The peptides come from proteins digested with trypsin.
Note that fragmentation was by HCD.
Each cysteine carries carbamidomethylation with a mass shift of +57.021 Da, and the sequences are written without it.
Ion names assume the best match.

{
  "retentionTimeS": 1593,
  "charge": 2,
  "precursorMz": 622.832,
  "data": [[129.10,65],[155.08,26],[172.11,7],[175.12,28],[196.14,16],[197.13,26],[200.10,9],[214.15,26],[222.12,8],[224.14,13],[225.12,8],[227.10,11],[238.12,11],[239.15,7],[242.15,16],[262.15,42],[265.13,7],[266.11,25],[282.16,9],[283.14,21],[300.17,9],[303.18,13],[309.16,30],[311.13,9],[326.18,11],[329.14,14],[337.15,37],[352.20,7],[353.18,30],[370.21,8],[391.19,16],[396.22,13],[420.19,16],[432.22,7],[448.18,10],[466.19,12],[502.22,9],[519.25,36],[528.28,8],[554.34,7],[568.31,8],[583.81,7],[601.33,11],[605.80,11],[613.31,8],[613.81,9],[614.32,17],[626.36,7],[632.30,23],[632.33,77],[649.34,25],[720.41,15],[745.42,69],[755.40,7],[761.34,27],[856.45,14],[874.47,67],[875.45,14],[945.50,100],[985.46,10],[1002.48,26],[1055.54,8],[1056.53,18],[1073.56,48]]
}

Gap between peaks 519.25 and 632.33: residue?
Gap: 113.08 | Match: leucine or isoleucine (L/I) | Residue mass: 113.08

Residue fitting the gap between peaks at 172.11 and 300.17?
Here the gap is 128.06, a match for glutamine (Q) with its residue mass of 128.06.

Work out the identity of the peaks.
172.11 b1+
175.12 y1+
200.10 int(QA)
262.15 y2+
282.16 b2-H2O+
283.14 b2-NH3+
300.17 b2+
311.13 int(QAE-H2O)
329.14 int(QAE)
391.19 y3+
502.22 y4-NH3+
519.25 y4+
528.28 y9-H2O++
614.32 prec-NH3++
632.33 y5+
745.42 y6+
856.45 y7-H2O+
945.50 y8+
1055.54 y9-H2O+
1056.53 y9-NH3+
1073.56 y9+

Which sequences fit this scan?
(+43.01)-KQAEILQESR
P(correct): 99%
Next best: none
Apparently also in the isolation window: QLQLEAEEQR [z=2] - b2+ 242.15, y2+ 303.18, b3+ 370.21, y3+ 432.22, y5+ 632.30, y6+ 761.34, y8+ 1002.48